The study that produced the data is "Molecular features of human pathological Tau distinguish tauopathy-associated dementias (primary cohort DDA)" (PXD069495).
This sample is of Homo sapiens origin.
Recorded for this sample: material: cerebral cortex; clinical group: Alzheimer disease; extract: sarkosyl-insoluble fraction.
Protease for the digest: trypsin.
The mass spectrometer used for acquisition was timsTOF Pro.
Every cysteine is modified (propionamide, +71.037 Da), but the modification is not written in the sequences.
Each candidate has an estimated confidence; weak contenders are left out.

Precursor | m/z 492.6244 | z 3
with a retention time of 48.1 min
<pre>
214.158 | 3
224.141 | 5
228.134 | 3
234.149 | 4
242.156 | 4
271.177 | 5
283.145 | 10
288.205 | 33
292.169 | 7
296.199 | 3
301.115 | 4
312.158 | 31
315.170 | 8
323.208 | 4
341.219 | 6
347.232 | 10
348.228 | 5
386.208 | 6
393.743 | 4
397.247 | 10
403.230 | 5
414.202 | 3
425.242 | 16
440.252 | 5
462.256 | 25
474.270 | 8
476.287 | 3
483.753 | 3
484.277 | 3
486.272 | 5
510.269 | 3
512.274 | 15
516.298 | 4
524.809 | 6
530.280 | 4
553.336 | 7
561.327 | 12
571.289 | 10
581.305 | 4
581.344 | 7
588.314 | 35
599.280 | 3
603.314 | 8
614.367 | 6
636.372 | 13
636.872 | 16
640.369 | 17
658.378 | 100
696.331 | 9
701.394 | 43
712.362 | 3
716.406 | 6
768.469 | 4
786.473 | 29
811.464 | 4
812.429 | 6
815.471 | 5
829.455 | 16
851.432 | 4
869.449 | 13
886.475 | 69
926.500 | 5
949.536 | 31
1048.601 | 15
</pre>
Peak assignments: y2+ 234.149, internal-PVD 312.158, b3+ 315.170, internal-VQI 341.219, y3+ 347.232, y7++ 393.743, internal-PVDL 425.242, internal-KPVD 440.252, y4+ 462.256, internal-PVDLS 512.274, y9-NH3++ 516.298, y9++ 524.809, y5+ 561.327, y10++ 581.344, y11-H2O++ 636.372, y11-NH3++ 636.872, y6-H2O+ 640.369, y6+ 658.378, y7-H2O+ 768.469, y7+ 786.473, y8+ 949.536, y9+ 1048.601
Leading candidate: SVQIVYKPVDLSK (confidence 0.99)
Formula: C68H114N16O20
Calculated monoisotopic mass: 1474.8395 Da
Precursor error: +8.0 ppm
Intensity explained: 49%
Precursor neutral mass: 1474.851 Da
Stretches of unproven order: S1-Q3, S12-K13